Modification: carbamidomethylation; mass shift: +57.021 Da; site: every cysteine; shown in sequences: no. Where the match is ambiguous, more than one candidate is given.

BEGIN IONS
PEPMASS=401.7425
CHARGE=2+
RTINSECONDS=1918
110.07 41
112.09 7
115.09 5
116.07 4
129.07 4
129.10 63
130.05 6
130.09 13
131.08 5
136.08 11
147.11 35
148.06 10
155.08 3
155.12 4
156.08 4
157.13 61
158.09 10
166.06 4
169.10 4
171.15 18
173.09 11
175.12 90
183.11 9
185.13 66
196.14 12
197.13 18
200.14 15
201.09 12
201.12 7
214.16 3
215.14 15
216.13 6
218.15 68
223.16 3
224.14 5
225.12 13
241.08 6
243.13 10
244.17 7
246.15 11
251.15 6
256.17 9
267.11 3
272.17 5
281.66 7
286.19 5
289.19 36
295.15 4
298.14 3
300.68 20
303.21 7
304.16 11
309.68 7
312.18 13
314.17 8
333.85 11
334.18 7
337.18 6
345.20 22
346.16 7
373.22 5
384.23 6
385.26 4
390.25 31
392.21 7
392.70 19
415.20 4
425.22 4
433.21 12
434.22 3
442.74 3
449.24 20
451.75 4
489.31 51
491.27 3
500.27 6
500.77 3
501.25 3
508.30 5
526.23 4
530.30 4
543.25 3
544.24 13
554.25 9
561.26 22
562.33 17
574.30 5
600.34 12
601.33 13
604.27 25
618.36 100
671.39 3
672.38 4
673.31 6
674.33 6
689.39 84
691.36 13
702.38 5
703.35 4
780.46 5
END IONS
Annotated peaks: y1 +K (147.11), y2 +R (303.21), y3 +S (390.25), y4 +V (489.31), y5 +E (618.36), y5^2 (309.68), y6 +A (689.39), y6^2 (345.20), b2 +LA (185.13), b3 +E (314.17), b5 +VS (500.27), y1-H2O (129.10), y1-NH3 (130.09), y2-NH3 (286.19), y3-NH3 (373.22), y5-NH3 (601.33), y5-H2O^2 (300.68), a2 (157.13), R-NH3 immonium (112.09)
What it could be:
1. LAEVSRK	very high
PTMs: none
Calculated mass: 801.4709 Da
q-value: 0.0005
Neutral mass: 801.470 Da
Order not shown by the fragments: none

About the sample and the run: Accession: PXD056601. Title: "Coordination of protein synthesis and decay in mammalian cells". The material is from Mus musculus. Digestion of the proteins employed trypsin. Instrument and fragmentation method: Orbitrap Exploris 480, HCD.